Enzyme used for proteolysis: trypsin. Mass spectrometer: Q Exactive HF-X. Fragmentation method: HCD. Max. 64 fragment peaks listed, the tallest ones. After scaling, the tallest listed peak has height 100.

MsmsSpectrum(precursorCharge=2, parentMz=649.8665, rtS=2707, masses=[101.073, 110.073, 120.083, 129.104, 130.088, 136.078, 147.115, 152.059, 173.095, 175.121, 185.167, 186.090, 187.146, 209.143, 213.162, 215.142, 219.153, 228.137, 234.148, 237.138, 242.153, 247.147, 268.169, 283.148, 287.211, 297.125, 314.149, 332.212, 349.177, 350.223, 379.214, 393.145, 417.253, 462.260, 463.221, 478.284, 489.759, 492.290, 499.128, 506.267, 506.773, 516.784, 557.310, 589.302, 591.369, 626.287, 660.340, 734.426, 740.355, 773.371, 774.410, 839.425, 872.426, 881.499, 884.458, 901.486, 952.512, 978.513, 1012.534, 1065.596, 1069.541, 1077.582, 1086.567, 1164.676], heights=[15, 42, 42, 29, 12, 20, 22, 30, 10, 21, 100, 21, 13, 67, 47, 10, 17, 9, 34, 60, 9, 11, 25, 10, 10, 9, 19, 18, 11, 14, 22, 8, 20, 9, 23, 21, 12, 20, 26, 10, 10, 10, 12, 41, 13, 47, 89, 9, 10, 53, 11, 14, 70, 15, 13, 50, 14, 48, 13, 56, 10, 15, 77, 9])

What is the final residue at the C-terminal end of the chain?
R, that is, arginine.

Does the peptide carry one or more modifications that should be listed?
None.

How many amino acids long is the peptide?
Residue count: 12.

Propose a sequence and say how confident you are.
LVGQQIAGDLER 99%

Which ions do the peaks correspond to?
* 101.07 = imm. Q
* 175.12 = y1
* 185.17 = a2
* 213.16 = b2
* 242.15 = internal IAG
* 314.15 = internal GQQ
* 417.25 = y3
* 506.27 = y9-H2O++
* 506.77 = y9-H2O++ isotope
* 589.30 = y5
* 660.34 = y6
* 884.46 = y8-NH3
* 901.49 = y8
* 1069.54 = y10-NH3
* 1086.57 = y10

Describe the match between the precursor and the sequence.
Theoretical m/z 649.8568; mass error +15.0 ppm.